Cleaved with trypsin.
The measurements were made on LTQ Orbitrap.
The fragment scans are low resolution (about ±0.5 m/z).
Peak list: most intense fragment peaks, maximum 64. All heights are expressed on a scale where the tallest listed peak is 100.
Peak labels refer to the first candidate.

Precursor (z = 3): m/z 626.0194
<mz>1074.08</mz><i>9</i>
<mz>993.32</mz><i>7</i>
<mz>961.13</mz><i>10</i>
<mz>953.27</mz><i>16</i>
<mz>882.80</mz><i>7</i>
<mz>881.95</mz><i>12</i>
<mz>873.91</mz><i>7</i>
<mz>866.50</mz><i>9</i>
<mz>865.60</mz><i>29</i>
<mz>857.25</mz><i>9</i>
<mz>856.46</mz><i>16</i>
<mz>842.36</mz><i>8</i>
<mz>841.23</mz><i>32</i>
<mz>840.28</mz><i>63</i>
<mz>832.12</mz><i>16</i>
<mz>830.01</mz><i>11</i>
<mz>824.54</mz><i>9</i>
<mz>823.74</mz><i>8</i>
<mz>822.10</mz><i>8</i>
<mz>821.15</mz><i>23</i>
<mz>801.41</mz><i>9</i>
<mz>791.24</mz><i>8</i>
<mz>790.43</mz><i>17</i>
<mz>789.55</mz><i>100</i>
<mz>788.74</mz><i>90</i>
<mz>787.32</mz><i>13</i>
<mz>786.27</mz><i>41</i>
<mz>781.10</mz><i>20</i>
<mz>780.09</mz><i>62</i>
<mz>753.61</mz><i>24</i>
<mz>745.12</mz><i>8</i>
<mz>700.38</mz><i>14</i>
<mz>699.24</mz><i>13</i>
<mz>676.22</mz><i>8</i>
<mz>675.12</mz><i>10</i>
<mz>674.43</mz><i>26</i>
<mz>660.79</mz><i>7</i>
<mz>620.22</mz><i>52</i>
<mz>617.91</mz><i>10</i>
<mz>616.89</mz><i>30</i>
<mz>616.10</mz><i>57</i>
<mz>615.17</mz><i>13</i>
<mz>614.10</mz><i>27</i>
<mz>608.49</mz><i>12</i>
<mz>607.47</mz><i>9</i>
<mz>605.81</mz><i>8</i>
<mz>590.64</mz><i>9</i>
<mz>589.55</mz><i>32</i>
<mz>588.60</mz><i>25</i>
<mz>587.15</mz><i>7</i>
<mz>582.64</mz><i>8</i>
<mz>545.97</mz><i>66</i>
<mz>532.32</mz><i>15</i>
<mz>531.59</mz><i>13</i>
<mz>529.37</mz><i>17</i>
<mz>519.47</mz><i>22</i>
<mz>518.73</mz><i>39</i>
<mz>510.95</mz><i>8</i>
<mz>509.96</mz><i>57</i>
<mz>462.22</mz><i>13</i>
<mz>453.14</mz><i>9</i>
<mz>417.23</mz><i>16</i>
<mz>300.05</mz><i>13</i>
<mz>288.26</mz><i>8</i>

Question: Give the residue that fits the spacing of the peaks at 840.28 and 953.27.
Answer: The two peaks differ by 112.99; this matches leucine or isoleucine (L/I), residue mass 113.08.

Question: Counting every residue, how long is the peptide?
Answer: Number of residues: 17.

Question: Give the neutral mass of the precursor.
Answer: 1875.036 Da, which is the difference m/z − 1.00728 multiplied by 3.

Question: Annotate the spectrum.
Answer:
300.05 b2
462.22 y9(2+)
518.73 y10(2+)
545.97 b9(2+)
589.55 b10(2+)
614.10 b5
615.17 b5 M+1
620.22 parent-H2O(3+)
674.43 b12(2+)
699.24 y7
753.61 y14(2+)
786.27 y8
787.32 y8 M+1
788.74 y15(2+)
830.01 b15(2+)
840.28 b7
841.23 b7 M+1
856.46 b16-H2O(2+)
865.60 b16(2+)
881.95 y16(2+)
953.27 b8

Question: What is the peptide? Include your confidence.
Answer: LWASRPELHSAVPTLAK
Reliability: 99%

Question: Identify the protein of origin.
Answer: FTR1 family protein (DEE74_18865, A0AAW4QA91, Ralstonia pickettii), residues 231 to 247.

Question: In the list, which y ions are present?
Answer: y7, y8, y9, y10, y14, y15 and y16.

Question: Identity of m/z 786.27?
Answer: Assignment for m/z 786.27: y8, i.e. the last 8 residues (SAVPTLAK), charge 1+.

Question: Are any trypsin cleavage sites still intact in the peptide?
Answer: It has none.